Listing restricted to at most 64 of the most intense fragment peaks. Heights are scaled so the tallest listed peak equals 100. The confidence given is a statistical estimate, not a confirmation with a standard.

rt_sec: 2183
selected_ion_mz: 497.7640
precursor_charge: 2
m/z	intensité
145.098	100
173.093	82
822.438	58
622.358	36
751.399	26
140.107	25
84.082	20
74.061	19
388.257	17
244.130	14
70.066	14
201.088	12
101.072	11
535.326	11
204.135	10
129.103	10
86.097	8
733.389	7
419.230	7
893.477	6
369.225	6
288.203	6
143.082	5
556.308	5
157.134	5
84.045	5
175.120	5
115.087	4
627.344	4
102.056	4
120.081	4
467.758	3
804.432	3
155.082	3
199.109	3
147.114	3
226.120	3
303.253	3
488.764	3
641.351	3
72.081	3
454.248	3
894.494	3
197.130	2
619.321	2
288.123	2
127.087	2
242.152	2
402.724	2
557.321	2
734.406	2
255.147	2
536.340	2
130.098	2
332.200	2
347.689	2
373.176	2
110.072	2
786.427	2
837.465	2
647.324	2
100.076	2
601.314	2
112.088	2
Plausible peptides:
1. TAAESFK[+56.0262]GK (0.90)
Chemical formula: C44H71N11O15 | Monoisotopic mass: 993.5131 Da | Precursor error: +0.3 ppm | Backbone bonds with an ion: 8 of 8 | Organism: Homo sapiens | Measured neutral mass: 993.513 Da
Peak labels: 147.11 y1; 204.14 y2; 388.26 y3; 535.33 y4; 622.36 y5; 751.40 y6; 822.44 y7; 893.48 y8; 173.09 b2; 244.13 b3; 373.18 b4; 129.10 y1-H2O; 733.39 y6-H2O; 804.43 y7-H2O; 155.08 b2-H2O; 226.12 b3-H2O; 74.06 a1; 145.10 a2; 488.76 precursor-H2O 2+; 115.09 int AA-CO; 143.08 int AA; 201.09 int AE; 242.15 int K[+56.0262]G; 288.12 int AES; 332.20 int FK[+56.0262]; 419.23 int SFK[+56.0262]; 84.05 E-H2O immonium; 84.08 K-NH3 immonium; 102.06 E immonium; 120.08 F immonium

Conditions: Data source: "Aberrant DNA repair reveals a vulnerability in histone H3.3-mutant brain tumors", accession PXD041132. Sample origin: Homo sapiens. The study asks how pediatric glioma histone H3.3 mutations (K27M, G34R, G34V) affect histone modifications alongside aberrant DNA repair. U2OS cells expressing SNAP-tagged wild-type or mutant H3.3 were extracted, and histone bands were profiled for post-translational modifications by label-free LC-MS/MS, with solvent blanks included. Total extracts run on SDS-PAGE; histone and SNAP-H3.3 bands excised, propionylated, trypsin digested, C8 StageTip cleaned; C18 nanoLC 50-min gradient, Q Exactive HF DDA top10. The sample: strain: U2OS; material: cells (histone gel bands from total extract). Cleavage enzyme: trypsin. Instrument: Q Exactive HF, HCD.